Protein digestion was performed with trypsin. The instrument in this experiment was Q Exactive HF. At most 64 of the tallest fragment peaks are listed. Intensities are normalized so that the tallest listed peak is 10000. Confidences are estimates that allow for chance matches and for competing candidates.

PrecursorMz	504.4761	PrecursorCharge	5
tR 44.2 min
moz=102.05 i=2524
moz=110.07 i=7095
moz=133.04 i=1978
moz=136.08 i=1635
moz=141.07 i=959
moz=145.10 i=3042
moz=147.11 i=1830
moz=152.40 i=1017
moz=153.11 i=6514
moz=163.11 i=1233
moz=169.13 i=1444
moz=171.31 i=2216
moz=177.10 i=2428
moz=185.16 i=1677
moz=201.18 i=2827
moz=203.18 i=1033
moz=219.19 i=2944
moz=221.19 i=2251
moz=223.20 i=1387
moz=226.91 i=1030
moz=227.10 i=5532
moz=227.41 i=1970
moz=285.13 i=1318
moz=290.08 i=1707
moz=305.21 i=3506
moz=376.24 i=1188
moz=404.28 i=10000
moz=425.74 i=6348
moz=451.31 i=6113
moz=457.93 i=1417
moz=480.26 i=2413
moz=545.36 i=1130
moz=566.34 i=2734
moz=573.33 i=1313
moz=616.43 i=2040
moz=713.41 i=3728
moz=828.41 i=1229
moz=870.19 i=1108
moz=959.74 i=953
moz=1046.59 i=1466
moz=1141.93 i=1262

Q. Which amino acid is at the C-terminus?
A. It is lysine (K).

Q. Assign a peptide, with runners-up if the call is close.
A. [+304.2054]-VVIAC[+57.0215]EGNPEVPVHFDK[+304.2054]
Confidence in the match: 0.99

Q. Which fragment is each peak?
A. 451.31 y(1) +K[+304.2054] | 566.34 y(2) +D | 713.41 y(3) +F | 425.74 y(4)^2+ +H | 1046.59 y(6) +PV | 573.33 y(7)^2+ +V | 457.93 y(9)^3+ +PE | 404.28 b(1) +[+304.2054]-V | 616.43 b(3) +VI | 227.10 int(PE) | 285.13 int(HF) | 102.05 imm E | 110.07 imm H | 133.04 imm C(cam) | 305.21 intact tag

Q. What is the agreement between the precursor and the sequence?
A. Expected m/z 504.4775; deviation -2.8 ppm.

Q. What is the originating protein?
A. Ribonuclease 4 (RNASE4, A0A452E4F5), residues 147 to 163.